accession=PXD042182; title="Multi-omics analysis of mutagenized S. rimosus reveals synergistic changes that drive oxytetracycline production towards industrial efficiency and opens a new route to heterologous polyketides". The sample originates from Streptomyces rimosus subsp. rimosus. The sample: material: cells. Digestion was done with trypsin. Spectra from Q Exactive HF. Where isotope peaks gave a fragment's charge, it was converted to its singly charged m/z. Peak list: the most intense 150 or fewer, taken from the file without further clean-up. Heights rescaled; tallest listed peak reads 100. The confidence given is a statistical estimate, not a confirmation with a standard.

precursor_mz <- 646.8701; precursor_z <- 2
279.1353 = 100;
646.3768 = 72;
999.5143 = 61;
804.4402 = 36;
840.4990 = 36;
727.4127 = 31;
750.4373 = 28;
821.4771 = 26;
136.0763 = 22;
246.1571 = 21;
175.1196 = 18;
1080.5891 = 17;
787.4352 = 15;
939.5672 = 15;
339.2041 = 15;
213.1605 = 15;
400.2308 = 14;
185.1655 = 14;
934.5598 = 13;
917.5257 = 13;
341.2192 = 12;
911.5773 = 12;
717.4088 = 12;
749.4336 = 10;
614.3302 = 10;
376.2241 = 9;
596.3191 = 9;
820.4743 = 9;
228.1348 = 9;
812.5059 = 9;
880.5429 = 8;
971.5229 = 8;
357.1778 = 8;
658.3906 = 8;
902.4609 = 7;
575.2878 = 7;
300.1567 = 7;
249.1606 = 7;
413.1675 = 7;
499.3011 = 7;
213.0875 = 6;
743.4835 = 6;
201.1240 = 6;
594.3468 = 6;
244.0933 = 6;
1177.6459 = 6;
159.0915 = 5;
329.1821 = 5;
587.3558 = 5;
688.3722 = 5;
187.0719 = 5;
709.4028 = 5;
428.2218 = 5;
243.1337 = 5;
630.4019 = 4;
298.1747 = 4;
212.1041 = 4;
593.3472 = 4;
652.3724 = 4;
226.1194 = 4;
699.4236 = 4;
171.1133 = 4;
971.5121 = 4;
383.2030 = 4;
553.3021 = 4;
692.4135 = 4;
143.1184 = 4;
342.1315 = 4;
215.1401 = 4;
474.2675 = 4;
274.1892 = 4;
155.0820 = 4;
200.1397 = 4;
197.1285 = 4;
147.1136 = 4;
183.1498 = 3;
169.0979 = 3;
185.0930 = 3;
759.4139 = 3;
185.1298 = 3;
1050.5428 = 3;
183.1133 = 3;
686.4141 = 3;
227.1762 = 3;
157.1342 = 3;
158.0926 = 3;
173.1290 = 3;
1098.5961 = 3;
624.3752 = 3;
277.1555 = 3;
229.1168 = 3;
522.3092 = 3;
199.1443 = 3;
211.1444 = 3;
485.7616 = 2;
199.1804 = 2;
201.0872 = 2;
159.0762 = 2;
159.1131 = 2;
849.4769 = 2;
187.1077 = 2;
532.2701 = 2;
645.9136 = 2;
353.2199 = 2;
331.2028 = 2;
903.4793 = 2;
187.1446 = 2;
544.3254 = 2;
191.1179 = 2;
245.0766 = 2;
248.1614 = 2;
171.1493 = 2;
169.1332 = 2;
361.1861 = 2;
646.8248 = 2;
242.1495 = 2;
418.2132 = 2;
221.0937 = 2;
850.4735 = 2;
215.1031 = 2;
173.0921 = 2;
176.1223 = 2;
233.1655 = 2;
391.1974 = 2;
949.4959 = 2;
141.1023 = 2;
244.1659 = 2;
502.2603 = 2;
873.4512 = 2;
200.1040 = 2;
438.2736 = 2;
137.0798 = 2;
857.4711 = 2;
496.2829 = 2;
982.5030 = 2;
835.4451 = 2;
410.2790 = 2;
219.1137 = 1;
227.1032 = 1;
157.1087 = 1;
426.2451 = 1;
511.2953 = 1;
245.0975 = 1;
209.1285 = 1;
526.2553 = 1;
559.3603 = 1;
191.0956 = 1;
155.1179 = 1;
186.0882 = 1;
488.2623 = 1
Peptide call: IVYLSAFVPAGR, 99%
Elemental formula: C62H97N15O15
Calculated monoisotopic mass: 1291.7289 Da
Precursor mass error: -2.5 ppm
Share of listed intensity explained: 18%
Bonds covered: 7 of 11
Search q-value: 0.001
From protein: Pyrethroid hydrolase (pytH1, A0ABY3ZBW1)
Protein positions: 122-133
Taxon: Streptomyces rimosus
Peak identities: 136.08 is immonium Y | 137.08 is immonium Y 13C | 157.11 is y_1-H2O | 158.09 is y_1-NH3 | 175.12 is y_1 | 176.12 is y_1 13C | 185.17 is a_2 | 213.16 is b_2 | 226.12 is int. PAG | 376.22 is b_3 | 383.20 is y_4-NH3 | 400.23 is y_4 | 499.30 is y_5 | 717.41 is y_7 | 804.44 is y_8 | 917.53 is y_9 | 1080.59 is y_10